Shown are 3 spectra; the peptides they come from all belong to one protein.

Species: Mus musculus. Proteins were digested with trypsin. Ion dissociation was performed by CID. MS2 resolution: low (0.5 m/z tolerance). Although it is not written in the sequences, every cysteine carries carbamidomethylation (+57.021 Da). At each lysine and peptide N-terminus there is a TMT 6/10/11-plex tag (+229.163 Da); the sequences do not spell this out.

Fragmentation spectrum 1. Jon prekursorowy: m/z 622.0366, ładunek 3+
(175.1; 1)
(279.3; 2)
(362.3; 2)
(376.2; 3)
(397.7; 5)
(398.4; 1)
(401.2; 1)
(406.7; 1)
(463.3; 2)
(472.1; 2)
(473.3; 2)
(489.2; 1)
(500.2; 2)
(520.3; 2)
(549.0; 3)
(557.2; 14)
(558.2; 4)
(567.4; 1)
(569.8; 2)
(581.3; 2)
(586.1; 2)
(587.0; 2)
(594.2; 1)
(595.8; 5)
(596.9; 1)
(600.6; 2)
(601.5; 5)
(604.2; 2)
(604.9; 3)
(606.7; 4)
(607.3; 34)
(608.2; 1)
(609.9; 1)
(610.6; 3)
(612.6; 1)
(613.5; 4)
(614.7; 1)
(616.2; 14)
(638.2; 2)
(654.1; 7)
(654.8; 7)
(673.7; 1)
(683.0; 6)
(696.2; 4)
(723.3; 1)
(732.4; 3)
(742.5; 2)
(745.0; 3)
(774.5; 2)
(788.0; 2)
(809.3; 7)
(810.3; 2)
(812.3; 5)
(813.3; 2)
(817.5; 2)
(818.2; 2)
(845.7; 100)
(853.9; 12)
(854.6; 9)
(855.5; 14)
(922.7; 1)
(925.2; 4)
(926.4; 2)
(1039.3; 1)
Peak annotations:
500.2: b3
557.2: y5 or b4
616.2: precursor-18(3+)
683.0: y13(2+)
696.2: y6-17
732.4: y14(2+)
809.3: y7-17
810.3: y7-17+i
812.3: b7
813.3: b7+i
845.7: b15(2+)
Best match: GNVGPSALLIRPGIDR
Match confidence: 99%

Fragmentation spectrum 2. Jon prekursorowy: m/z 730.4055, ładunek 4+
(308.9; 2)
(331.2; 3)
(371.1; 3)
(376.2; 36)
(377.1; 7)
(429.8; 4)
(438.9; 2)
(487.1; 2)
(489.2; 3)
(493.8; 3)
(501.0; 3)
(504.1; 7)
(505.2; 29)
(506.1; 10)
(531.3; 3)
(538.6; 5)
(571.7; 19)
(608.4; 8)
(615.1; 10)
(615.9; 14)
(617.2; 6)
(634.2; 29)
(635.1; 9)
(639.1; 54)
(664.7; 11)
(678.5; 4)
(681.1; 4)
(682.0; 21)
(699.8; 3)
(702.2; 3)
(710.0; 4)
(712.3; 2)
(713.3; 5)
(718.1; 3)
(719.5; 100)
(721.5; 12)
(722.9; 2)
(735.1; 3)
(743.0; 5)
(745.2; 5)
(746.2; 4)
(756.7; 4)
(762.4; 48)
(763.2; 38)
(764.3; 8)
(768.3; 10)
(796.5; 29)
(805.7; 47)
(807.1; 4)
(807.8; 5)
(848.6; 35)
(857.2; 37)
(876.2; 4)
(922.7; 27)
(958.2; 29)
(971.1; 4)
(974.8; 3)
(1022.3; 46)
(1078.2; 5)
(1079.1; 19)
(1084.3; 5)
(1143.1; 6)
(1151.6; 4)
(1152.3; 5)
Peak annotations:
376.2: y1
377.1: y1+i
487.1: y2-18
505.2: y2
506.1: y2+i
617.2: y3-17
634.2: y3
635.1: y3+i
721.5: y14(3+)
743.0: b9(2+)
857.2: b11(2+)
876.2: y5
922.7: b12(2+)
958.2: b13(2+)
1022.3: b14(2+)
1079.1: b15(2+)
1143.1: b16(2+)
Best match: VVEEAQKLEEVMAQLEEEK
Match confidence: 99%

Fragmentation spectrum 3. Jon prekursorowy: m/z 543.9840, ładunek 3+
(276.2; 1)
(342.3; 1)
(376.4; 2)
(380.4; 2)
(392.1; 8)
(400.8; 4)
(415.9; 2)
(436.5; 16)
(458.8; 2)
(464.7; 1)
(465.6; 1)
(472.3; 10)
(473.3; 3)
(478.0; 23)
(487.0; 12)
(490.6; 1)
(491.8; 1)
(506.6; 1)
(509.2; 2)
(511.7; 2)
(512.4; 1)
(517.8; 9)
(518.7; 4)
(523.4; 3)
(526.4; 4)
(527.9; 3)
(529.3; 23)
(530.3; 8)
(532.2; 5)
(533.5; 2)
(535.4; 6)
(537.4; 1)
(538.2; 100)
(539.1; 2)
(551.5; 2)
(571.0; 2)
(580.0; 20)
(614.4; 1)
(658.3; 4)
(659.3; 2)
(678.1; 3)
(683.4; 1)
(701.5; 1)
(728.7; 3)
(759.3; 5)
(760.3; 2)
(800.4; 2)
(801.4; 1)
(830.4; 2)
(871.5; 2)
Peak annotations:
380.4: y7(2+)
415.9: y8(2+)
436.5: b7(2+)
472.3: y4
478.0: b8-18(2+)
487.0: b8(2+)
529.3: y5
530.3: y5+i
538.2: precursor-18(3+)
551.5: b9(2+)
580.0: b10(2+)
658.3: y6
659.3: y6+i
678.1: b12(2+)
759.3: y7
760.3: y7+i
800.4: b6
801.4: b6+i
871.5: b7
Best match: LASISVATEGPVTR
Match confidence: 99%

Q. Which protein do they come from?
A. Cortactin-binding protein 2 (Cttnbp2, B9EJA2).